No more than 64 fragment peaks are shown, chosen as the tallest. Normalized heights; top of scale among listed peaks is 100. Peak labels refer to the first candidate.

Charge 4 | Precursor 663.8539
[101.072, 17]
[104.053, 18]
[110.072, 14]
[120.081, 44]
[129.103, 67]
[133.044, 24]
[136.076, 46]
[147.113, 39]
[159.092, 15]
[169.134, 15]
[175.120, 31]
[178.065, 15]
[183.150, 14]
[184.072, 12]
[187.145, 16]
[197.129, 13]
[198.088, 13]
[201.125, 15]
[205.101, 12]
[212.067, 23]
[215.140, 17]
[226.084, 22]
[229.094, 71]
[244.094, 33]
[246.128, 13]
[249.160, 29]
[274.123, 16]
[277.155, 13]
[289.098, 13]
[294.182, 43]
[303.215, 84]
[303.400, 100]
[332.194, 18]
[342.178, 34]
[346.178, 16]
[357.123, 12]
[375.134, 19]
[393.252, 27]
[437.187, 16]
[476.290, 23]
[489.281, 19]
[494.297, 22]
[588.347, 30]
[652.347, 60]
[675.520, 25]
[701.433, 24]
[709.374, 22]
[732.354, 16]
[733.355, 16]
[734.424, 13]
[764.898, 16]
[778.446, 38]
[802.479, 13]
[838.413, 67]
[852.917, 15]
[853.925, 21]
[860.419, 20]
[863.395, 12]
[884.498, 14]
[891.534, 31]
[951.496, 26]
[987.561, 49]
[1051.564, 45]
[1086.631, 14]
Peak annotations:
y1 175.120
y2 303.215
y4 489.281
y5 588.347
y6 701.433
y7 802.479
y9 987.561
y10 1086.631
y16^2+ 852.917
b2 229.094
b3 342.178
b7 734.424
b2-NH3 212.067
internal PPV 294.182
internal PPVV 393.252
internal PPVVT 494.297
imm. Q 101.072
imm. C(cam) 133.044
Putative IDs:
1) NNLPPVVTLC(cam)QGGTDVGQTLVADKR 99%
Elemental formula: C112H190N34O38S
Mass error: +6.2 ppm
Cleavages seen: 12 of 24
From protein: aldehyde dehydrogenase (NAD(+)) (Aldh7A1, Q8SXQ1)
Position in protein: 239-263
Residues whose order the peaks leave open: P4-V7, T8-L9, C10-D15, G17-Q18, A22-D23

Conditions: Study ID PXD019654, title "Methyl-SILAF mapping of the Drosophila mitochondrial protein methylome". The sample is from Drosophila melanogaster. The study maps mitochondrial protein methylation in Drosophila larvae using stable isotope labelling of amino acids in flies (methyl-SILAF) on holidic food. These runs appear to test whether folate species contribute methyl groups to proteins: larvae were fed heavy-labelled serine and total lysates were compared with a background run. Protease: trypsin. Fragmentation method: HCD.